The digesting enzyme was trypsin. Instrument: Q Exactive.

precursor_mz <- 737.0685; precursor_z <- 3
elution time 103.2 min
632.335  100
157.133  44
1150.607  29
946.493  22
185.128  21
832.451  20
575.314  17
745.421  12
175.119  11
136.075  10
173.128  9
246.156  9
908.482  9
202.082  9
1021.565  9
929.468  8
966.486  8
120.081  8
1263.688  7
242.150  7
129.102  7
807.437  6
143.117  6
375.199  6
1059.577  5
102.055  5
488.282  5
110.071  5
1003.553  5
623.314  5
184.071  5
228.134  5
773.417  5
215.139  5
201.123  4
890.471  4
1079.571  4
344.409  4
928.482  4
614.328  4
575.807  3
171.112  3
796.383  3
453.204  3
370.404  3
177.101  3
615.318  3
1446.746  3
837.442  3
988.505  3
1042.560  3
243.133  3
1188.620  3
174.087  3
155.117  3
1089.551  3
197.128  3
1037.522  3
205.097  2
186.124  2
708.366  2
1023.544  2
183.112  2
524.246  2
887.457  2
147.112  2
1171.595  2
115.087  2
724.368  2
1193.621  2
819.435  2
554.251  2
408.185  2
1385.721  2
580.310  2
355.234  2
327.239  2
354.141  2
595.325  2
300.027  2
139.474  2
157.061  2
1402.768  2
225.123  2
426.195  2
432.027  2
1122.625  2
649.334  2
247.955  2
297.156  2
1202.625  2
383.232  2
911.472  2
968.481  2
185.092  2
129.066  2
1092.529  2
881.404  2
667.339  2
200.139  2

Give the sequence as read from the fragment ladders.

From precursor m/z 737.0685 and charge 3+, the neutral mass comes to 2208.184 Da.

The y ions, taken from the C-terminus, build up from water plus a proton (19.018):
y1 175.119: +156.101 = R
y2 246.156: +71.037 = A
y3 375.199: +129.043 = E
y4 488.282: +113.083 = L/I
y5 575.314: +87.032 = S
y6 632.335: +57.021 = G
y7 745.421: +113.086 = L/I
y8 832.451: +87.030 = S
y9 946.493: +114.042 = N
y10 1059.577: +113.084 = L/I
y11 1188.620: +129.043 = E
Intact peptide (MH+) less the final y ion: 1020.57 = a gap of unknown composition

b ladder from the N-terminus, baseline proton = 1.007:
b2 185.128: +184.121 = a gap, perhaps A + L/I
b3 242.150: +57.022 = G
b4 355.234: +113.084 = L/I
b 708.366: +353.132 = a gap of unknown composition
b 807.437: +99.071 = V
b 908.482: +101.045 = T
b 1021.565: +113.083 = L/I
b 1150.607: +129.042 = E
b 1263.688: +113.081 = L/I

That gives [gap 184.121]GL[gap 353.132]VTLELNSLGSLEAR; these steps do not settle the rest. Each L may be isoleucine.

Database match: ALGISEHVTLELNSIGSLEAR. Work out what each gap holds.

184.121: AL, 184.121 by calculation
353.132: SEH, 353.134 by calculation
Total: 2208.175 Da calculated, 2208.184 Da from the precursor.

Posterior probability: 0.99
Annotation: imm. E at 102.055; imm. H at 110.071; internal LG-CO at 143.117; a2 at 157.133; internal LG at 171.112; internal IS-CO at 173.128; internal NS-CO at 174.087; y1 at 175.119; internal IS-H2O at 183.112; internal NS-H2O at 184.071; b2 at 185.128; internal TL-H2O at 197.128; internal LN-CO at 200.139; internal IS at 201.123; internal NS at 202.082; internal TL at 215.139; internal LE-H2O at 225.123; internal LN at 228.134; b3 at 242.150; internal LE at 243.133; y2 at 246.156; a4 at 327.239; internal SEH at 354.141; b4 at 355.234; y3 at 375.199; y4 at 488.282; y5 at 575.314; b11^2 at 575.807; y6-H2O at 614.328; y6 at 632.335; b7 at 708.366; b14-NH3^2 at 724.368; y7 at 745.421; b8 at 807.437; y8 at 832.451; b9-H2O at 890.471; b9 at 908.482; y9-H2O at 928.482; y9-NH3 at 929.468; y9 at 946.493; b10-H2O at 1003.553; b10 at 1021.565; y10-NH3 at 1042.560; y10 at 1059.577; b11 at 1150.607; y11-NH3 at 1171.595; y11 at 1188.620; b12 at 1263.688; y13-NH3 at 1385.721; b14-H2O at 1446.746